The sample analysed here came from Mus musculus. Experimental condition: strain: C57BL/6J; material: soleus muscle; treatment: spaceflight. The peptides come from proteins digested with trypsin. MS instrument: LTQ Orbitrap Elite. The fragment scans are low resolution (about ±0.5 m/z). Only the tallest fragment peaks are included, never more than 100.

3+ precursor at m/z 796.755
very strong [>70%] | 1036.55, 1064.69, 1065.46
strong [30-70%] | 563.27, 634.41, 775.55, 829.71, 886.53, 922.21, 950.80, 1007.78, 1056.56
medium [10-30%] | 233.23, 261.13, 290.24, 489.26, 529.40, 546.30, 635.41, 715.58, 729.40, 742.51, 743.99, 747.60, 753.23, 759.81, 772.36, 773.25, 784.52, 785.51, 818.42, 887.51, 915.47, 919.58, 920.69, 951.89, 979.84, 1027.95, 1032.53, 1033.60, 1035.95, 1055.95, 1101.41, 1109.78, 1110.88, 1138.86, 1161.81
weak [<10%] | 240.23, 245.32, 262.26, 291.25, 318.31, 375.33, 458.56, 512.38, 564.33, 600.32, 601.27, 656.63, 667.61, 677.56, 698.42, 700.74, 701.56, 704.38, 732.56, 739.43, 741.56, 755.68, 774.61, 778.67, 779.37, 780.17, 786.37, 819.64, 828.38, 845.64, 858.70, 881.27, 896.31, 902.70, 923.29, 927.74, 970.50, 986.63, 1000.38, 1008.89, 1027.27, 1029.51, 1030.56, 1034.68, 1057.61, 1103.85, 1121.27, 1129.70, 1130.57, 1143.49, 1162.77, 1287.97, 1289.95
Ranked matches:
* IFNNGADLSGITEENAPLK[Carbamidomethyl]LSK (confidence 0.50)
* IFNNGADLSGITEE[Carbamidomethyl]NAPLKLSK (confidence 0.10)
* IFNNGADLSGITEENAPLKLSK[Carbamidomethyl] (confidence 0.05)
Peaks accounted for (first sequence):
a2 233.23
b2 261.13
b3 375.33
b4 489.26
b5 546.30
b6-NH3 600.32
y18+++ 634.41
y12++ 700.74
y13++ 729.40
y6 742.51
y14++ 772.36
b15-H2O++ 779.37
b8-NH3 828.38
y16++ 886.53
b9-NH3 915.47
y17++ 922.21
y18++ 950.80
y19++ 1007.78
y9 1056.56
y9 isotope 1057.61
y20++ 1064.69